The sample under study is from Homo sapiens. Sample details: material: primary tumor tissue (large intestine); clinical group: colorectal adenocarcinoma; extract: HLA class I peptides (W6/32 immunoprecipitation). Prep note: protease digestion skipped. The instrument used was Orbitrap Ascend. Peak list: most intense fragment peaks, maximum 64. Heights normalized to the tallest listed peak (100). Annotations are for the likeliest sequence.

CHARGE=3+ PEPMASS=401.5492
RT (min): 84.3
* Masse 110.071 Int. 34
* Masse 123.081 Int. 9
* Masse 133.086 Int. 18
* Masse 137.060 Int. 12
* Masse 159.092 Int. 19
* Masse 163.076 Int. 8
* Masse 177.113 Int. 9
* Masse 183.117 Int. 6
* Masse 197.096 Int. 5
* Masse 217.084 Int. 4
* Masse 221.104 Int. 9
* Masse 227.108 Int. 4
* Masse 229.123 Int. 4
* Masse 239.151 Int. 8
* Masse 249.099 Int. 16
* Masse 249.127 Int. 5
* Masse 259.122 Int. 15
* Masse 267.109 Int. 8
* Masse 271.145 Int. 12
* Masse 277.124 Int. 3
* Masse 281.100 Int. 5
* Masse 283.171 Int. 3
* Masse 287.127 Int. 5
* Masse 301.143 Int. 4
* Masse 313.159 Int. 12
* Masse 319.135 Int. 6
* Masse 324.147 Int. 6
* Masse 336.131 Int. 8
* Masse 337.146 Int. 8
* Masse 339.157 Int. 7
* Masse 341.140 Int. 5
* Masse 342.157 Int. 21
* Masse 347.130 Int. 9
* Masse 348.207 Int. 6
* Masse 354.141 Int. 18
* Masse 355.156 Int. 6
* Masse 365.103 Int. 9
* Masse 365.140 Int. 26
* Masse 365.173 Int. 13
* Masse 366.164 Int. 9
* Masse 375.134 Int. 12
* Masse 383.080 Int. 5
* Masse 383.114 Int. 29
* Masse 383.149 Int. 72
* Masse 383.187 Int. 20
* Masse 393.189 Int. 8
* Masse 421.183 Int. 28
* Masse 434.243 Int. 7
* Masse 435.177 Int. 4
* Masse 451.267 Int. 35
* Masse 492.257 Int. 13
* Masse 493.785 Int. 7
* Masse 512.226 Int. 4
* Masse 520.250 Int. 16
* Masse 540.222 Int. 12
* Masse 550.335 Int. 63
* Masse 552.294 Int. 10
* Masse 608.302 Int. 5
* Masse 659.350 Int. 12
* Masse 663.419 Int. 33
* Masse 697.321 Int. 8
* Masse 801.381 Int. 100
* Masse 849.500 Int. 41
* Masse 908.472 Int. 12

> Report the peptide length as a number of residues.
Residue count: 9.

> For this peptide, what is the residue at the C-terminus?
Tyrosine, Y.

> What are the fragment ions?
ion	m/z
y3	451.267
y4	550.335
y5	663.419
y6	849.500
y7^2	493.785
b2	217.084
b3	354.141
b4	540.222
b7	908.472
y3-17	434.243
b3-18	336.131
a4	512.226
imm. H	110.071
imm. W	159.092

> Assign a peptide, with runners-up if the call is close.
SEHWLVRIY
Estimated confidence: 0.99
Other contenders: none found

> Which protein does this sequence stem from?
Dolichyl-diphosphooligosaccharide--protein glycosyltransferase subunit STT3B (STT3B, Q8TCJ2), residues 762 to 770.

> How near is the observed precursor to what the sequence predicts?
Taking 401.5487 as the calculated m/z, the error equals +1.1 ppm.

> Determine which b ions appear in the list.
b2, b3, b4 and b7.